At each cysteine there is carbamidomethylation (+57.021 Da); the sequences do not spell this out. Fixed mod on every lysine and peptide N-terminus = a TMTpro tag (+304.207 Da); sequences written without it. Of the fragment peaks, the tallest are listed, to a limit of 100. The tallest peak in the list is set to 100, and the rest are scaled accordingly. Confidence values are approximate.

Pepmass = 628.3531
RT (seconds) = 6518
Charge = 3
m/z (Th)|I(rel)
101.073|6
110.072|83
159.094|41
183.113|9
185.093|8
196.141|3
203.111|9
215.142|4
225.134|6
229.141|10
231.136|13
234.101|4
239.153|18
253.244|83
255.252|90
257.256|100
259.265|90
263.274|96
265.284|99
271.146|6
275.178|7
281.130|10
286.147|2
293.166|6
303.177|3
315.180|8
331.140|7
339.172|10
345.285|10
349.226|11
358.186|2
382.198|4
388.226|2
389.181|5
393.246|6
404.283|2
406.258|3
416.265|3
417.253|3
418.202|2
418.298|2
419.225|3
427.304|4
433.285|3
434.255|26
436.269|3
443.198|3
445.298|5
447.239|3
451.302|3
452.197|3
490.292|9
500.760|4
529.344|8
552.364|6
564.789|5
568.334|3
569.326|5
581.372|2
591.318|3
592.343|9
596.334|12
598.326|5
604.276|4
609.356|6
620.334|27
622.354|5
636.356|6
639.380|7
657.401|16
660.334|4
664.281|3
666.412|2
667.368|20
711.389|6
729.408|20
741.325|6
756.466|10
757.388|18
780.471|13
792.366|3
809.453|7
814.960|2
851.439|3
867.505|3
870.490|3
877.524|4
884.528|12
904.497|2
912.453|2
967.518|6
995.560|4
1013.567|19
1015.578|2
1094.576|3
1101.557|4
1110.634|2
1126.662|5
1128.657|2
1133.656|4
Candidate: EWHLEQVQLIQR (confident, 99%)
Modifications: only the fixed ones
Elemental formula: C79[13C]7H136N22[15N]2O23
Monoisotopic mass: 1882.0386 Da
Matched intensity: 25%
Backbone bonds with an ion: 10 of 11
Species: Cricetulus griseus
Order not fixed by the main ion series: Q11-R12
Fragment ions:
110.072 → immonium H
159.094 → immonium W
286.147 → y2-NH3
303.177 → y2
406.258 → a1
416.265 → y3
434.255 → b1
529.344 → y4
592.343 → a2
620.334 → b2
622.354 → precursor-H2O+++
657.401 → y5
729.408 → a3
756.466 → y6
757.388 → b3
867.505 → y7-NH3
870.490 → b4
884.528 → y7
995.560 → y8-H2O
1013.567 → y8
1126.662 → y9

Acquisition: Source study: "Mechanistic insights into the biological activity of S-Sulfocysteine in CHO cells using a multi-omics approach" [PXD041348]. The sample under study is from Cricetulus griseus. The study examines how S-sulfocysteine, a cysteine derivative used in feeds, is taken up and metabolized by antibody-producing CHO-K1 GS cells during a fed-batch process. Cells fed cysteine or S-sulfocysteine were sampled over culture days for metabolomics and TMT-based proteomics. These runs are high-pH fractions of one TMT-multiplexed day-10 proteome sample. Recorded for this sample: run type: fraction series; strain: CHO-K1 GS; material: cells; extract: tryptic peptides, high pH reversed-phase fraction; fraction: fraction 3. Protease for the digest: trypsin. MS instrument: timsTOF Pro.